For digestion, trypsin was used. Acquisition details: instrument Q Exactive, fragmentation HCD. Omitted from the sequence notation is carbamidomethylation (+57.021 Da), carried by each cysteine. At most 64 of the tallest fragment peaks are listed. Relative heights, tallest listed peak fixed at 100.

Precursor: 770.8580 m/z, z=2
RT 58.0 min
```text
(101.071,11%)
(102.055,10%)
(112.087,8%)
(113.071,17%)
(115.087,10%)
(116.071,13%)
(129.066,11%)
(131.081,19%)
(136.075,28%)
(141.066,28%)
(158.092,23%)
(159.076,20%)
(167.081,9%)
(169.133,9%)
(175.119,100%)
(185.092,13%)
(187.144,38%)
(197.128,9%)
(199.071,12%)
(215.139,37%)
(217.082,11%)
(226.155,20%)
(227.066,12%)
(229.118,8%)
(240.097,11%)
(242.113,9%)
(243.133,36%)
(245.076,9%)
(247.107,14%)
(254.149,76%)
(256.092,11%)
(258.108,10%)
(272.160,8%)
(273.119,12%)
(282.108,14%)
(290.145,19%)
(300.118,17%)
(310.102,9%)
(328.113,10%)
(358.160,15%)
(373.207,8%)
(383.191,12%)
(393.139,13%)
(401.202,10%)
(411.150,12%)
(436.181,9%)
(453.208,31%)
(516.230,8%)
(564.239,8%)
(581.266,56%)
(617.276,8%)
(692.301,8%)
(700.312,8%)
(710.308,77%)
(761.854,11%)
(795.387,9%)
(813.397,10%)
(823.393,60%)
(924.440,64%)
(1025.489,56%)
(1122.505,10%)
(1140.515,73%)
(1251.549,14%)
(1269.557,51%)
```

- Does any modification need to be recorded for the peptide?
  No, none.

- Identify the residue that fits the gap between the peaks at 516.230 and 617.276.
  It works out to 101.046, which fits threonine (T) (residue mass 101.048).

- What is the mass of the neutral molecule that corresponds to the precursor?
  Mass (neutral) 1539.701 Da, computed as (m/z − 1.00728) × 2.

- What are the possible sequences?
  GTIEDTTLEQYDR, probability 99%

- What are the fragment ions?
  * 101.071 = Imm-Q
* 102.055 = Imm-E
* 112.087 = Imm-R-17
* 131.081 = a2
* 136.075 = Imm-Y
* 141.066 = b2-18
* 158.092 = y1-17
* 159.076 = b2
* 175.119 = y1
* 187.144 = internal TI-28
* 197.128 = internal TI-18
* 199.071 = internal DT-18
* 215.139 = internal TI
* 217.082 = internal DT
* 227.066 = internal ED-18
* 240.097 = internal EQ-18
* 243.133 = internal IE
* 245.076 = internal ED
* 254.149 = b3-18
* 258.108 = internal EQ
* 272.160 = b3
* 273.119 = y2-17
* 290.145 = y2
* 358.160 = internal IED
* 373.207 = a4
* 383.191 = b4-18
* 401.202 = b4
* 436.181 = y3-17
* 453.208 = y3
* 516.230 = b5
* 564.239 = y4-17
* 581.266 = y4
* 617.276 = b6
* 692.301 = y5-18
* 700.312 = b7-18
* 710.308 = y5
* 761.854 = p-18^2
* 813.397 = b8-18
* 823.393 = y6
* 924.440 = y7
* 1025.489 = y8
* 1122.505 = y9-18
* 1140.515 = y9
* 1269.557 = y10